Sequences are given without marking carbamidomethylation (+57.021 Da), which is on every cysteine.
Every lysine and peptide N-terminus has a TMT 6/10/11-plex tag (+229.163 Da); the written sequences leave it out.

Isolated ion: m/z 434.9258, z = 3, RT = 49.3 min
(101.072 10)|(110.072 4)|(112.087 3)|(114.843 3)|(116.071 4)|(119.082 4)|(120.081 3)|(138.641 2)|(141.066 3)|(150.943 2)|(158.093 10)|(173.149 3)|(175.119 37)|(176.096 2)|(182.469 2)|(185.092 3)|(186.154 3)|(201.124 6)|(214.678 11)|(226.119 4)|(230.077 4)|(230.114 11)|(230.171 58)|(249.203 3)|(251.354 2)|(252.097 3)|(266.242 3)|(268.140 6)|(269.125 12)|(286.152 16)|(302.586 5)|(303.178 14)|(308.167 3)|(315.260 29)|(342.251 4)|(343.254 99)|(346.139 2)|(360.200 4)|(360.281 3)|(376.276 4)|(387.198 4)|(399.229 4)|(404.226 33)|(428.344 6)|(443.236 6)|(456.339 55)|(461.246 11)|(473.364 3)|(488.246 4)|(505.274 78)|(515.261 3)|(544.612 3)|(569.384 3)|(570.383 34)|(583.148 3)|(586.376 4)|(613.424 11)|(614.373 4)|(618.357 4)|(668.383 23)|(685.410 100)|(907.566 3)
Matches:
* LINDLTTQR (confidence 0.99)
Elemental formula: C53[13C]4H100N15[15N]O18
Theoretical neutral mass: 1301.7506 Da
Precursor error: +3.8 ppm
Bond coverage: 8 of 8
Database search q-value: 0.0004
Species: Mus musculus
Order not shown by the fragments: none
Explained peaks:
101.07 imm. Q
112.09 imm. R-NH3
158.09 y1-NH3
175.12 y1
230.08 internal-ND
230.11 internal-TQ
230.17 cleaved tag
286.15 y2-NH3
303.18 y2
315.26 a1
343.25 b1
387.20 y3-NH3
404.23 y3
428.34 a2
456.34 b2
488.25 y4-NH3
505.27 y4
570.38 b3
618.36 y5
668.38 b4-NH3
685.41 b4

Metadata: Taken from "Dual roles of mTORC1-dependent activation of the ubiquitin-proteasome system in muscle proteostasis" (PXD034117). The sample was obtained from Mus musculus. Conditions of this sample: material: skeletal muscle. Protein cleavage by trypsin. The peptides were measured on Q Exactive HF.